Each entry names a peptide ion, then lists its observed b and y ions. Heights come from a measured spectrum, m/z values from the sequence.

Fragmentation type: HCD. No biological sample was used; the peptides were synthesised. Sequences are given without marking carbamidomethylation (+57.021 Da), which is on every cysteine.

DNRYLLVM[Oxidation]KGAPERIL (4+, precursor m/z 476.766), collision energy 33
132.102[56] y1
193.593[5] b3++
245.186[8] y2
275.124[2] b4++
314.195[52] y5++
331.666[5] b5++
377.218[4] y10+++
386.178[82] b3
401.287[14] y3
414.913[3] y11+++
442.272[40] y8++
515.789[83] y9++
530.330[26] y4
549.242[100] b4
558.996[3] y14+++
565.324[77] y10++
597.010[3] y15+++
603.819[5] b10++
621.866[61] y11++
627.382[92] y5
662.326[83] b5
678.408[6] y12++
698.420[23] y6
755.441[90] y7
775.410[22] b6
874.478[4] b7
883.536[37] y8
1030.571[4] y9

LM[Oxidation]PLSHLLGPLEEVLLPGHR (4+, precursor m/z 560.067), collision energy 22
233.630[21] y4++
261.127[31] b2
290.172[9] y5++
404.723[7] b7++
461.265[6] b8++
466.252[91] y4
579.336[23] y5
594.844[6] b11++
658.870[9] y12++
659.365[12] b12++
659.714[100] y18+++
692.420[16] y6
715.412[11] y13++
723.887[39] b13++
773.421[39] b14++
829.963[24] b15++

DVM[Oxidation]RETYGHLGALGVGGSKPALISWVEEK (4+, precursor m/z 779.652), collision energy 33
147.113[17] y1
215.103[3] b2
276.155[14] y2
405.198[12] y3
504.266[8] y4
553.240[32] b9++
586.322[14] y10++
606.293[8] b18+++
609.782[10] b10++
638.293[22] b11++
673.812[23] b12++
690.346[8] y5
722.396[4] y13++
730.354[13] b13++
750.906[5] y14++
758.864[16] b14++
777.378[20] y6
780.411[100] b23+++
800.441[5] y15++
808.398[9] b15++
809.421[4] b24+++
828.951[11] y16++
865.420[8] b17++
890.462[13] y7
908.936[6] b18++
911.393[3] b7
949.523[14] y19++
968.414[13] b8
972.983[5] b19++
1003.546[9] y8
1006.065[6] y20++
1074.583[8] y9
1105.473[5] b9
1171.636[30] y10
1218.557[4] b10

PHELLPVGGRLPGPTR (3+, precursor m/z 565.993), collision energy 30
175.119[4] y1
235.119[44] b2
364.162[7] b3
477.246[5] b4
527.294[4] y5
553.825[34] y11++
590.330[5] b5
610.367[16] y12++
666.909[39] y13++
731.430[100] y14++
799.960[12] y15++

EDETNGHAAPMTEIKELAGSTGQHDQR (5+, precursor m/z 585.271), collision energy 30
175.119[8] y1
245.077[10] b2
278.135[11] y4++
303.178[100] y2
421.199[9] y7++
476.239[61] y13+++
493.226[34] y9++
513.934[23] y14+++
528.745[44] y10++
542.247[6] b15+++
555.263[44] y4
590.631[27] y16+++
649.808[51] y12++
666.662[72] y18+++
690.341[34] y19+++
713.855[49] y13++
740.343[28] y6
770.397[21] y14++
885.442[31] y16++
985.445[11] y9
999.489[8] y18++

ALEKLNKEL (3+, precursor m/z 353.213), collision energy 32
132.102[100] y1
185.128[36] b2
335.200[44] b6++
372.734[25] y6++
389.239[69] y3
437.256[11] y7++
503.282[60] y4
616.366[60] y5
744.461[44] y6
873.504[18] y7

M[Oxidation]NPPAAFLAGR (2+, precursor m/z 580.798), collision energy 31
175.119[1] y1
232.140[1] y2
262.086[19] b2
303.178[2] y3
359.138[5] b3
401.732[13] y8++
416.262[3] y4
450.259[100] y9++
507.280[1] y10++
563.330[5] y5
634.367[7] y6
705.404[7] y7
802.457[38] y8
899.510[54] y9
1013.553[3] y10

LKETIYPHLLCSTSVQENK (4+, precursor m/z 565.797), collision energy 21
147.113[4] y1
242.186[8] b2
259.632[8] y4++
261.156[12] y2
309.166[14] y5++
352.682[24] y6++
371.229[3] b3
390.198[16] y3
403.206[6] y7++
456.916[4] b11+++
491.771[2] b8++
518.257[96] y4
585.361[4] b5
604.856[11] b10++
617.325[47] y5
624.329[3] b16+++
667.343[3] b17+++
684.871[29] b11++
704.357[100] y6
705.358[35] b18+++
716.365[26] y18+++
728.387[34] b12++
778.911[24] b13++
805.405[11] y7
822.427[33] b14++
871.961[10] b15++

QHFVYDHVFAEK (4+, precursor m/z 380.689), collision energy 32
147.113[100] y1
266.125[18] b2
276.155[20] y2
347.193[30] y3
365.698[25] y6++
413.193[26] b3
423.211[23] y7++
494.261[44] y4
504.743[12] y8++
593.329[29] y5
730.388[9] y6
845.415[10] y7
1008.479[3] y8

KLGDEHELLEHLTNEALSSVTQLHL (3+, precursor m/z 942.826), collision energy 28
132.102[3] y1
242.186[7] b2
269.161[93] y2
382.245[22] y3
414.235[23] b4
510.303[8] y4
543.277[7] b5
582.798[8] b10++
611.351[27] y5
651.328[100] b11++
680.336[9] b6
707.870[78] b12++
710.420[11] y6
758.394[44] b13++
763.415[5] y14++
797.452[30] y7
809.379[9] b7
815.415[38] b14++
831.944[23] y15++
879.936[79] b15++
884.484[59] y8
896.465[10] y16++
915.455[100] b16++
922.463[17] b8
971.997[71] b17++
997.568[39] y9
1009.549[9] y18++
1015.513[26] b18++
1035.547[20] b9
1059.029[9] b19++
1068.605[32] y10
1108.563[18] b20++
1142.600[8] y20++
1159.087[13] b21++
1164.589[28] b10
1197.647[11] y11
1207.122[10] y21++
1223.116[17] b22++
1279.658[28] b23++
1293.146[15] y23++
1301.648[6] b11
1311.690[14] y12
1349.688[10] y24++
1412.738[19] y13
1414.733[7] b12

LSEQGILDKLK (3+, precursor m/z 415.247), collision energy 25
147.113[5] y1
194.650[1] y3++
201.123[8] b2
252.163[1] y4++
260.197[3] y2
308.705[6] y5++
388.292[6] y3
393.758[3] y7++
457.787[11] y8++
458.225[1] b4
503.319[14] y4
515.246[10] b5
522.308[17] y9++
565.824[100] y10++
616.403[33] y5
628.330[2] b6
729.487[3] y6
786.508[14] y7
914.567[4] y8
984.536[3] b9

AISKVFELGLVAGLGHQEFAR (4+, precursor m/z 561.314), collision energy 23
175.119[4] y1
185.128[10] b2
272.160[2] b3
388.221[4] b7++
394.196[2] y6++
395.544[7] y11+++
422.707[11] y7++
433.239[3] y12+++
444.763[3] b8++
473.274[9] b9++
479.249[4] y8++
489.940[2] y14+++
507.759[54] y9++
529.816[10] b10++
543.278[100] y10++
579.350[3] b11++
592.812[62] y11++
677.865[28] y13++
686.709[20] y19+++
724.404[6] y20+++
734.407[7] y14++
775.435[13] b7
844.406[6] y7
872.462[3] y16++
921.997[3] y17++
945.540[20] b9
1058.625[15] b10